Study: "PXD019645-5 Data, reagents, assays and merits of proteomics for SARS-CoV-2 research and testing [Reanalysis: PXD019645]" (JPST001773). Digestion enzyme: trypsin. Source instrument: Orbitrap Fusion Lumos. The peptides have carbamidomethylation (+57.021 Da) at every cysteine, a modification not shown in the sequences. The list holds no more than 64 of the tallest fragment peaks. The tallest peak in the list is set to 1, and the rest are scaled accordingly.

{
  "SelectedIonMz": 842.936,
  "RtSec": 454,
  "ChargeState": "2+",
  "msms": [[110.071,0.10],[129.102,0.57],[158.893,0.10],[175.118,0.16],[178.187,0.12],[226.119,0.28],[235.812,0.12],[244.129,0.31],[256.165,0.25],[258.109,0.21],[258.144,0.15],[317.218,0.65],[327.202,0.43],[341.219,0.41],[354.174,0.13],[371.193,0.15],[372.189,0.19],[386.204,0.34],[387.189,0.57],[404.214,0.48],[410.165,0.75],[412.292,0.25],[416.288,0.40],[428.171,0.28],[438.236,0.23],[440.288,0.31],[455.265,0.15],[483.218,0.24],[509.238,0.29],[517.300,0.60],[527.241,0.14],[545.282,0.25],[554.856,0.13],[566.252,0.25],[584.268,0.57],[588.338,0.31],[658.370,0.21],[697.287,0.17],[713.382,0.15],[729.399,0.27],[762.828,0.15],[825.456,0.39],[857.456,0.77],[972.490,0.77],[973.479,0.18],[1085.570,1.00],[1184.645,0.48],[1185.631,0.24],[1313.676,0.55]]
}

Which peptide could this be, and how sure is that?
DKQEVLDQALQQNR
ID confidence: very strong

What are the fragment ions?
175.12: y1+ | 545.28: y4+ | 658.37: y5+ | 729.40: y6+ | 857.46: y7+ | 972.49: y8+ | 1085.57: y9+ | 1184.65: y10+ | 1313.68: y11+ | 244.13: b2+ | 372.19: b3+ | 713.38: b6+ | 226.12: b2-H2O+ | 354.17: b3-H2O+ | 483.22: b4-H2O+ | 386.20: internal KQE

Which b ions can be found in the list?
b2, b3 and b6.

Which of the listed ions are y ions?
y1, y4, y5, y6, y7, y8, y9, y10 and y11.